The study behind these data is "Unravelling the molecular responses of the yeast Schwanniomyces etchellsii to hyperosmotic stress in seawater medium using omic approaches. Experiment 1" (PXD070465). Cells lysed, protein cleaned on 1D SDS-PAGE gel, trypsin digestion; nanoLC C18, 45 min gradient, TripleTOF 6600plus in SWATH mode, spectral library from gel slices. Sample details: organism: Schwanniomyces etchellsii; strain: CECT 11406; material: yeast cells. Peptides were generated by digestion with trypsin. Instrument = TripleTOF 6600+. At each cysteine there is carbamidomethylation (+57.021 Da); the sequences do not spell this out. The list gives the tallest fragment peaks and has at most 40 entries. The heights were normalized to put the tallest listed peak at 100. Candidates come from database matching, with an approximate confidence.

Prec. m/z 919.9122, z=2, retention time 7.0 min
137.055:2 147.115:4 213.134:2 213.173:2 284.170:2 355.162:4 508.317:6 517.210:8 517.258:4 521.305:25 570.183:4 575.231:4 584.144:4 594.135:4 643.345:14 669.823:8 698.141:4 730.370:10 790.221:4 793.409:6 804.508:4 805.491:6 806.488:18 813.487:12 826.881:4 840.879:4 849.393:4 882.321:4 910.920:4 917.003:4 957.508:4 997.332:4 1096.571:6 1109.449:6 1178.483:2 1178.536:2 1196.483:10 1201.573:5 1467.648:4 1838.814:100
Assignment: ADQGEHDENISPEQAAK, confident, 99%
Modifications: none
Elemental formula: C74H115N23O32
Precursor error: +1.1 ppm
Intensity explained: 56%
Cleavages seen: 8 of 16
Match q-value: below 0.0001
Precursor neutral mass: 1837.810 Da
Order not shown by the fragments: A1-D2, Q3-G4, D7-E8, N9-I10, P12-A16
Assigned peaks: 1838.814 precursor+, 643.345 y6+, 730.370 y7+, 1196.483 b11+, 669.823 y12++, 1109.449 b10+, 1201.573 y11+, 1467.648 y13+, 147.115 y1+, 355.162 internal PEQ, 826.881 y15++, 882.321 b8+, 910.920 precursor-H2O++, 957.508 y9+, 1178.483 b11-H2O+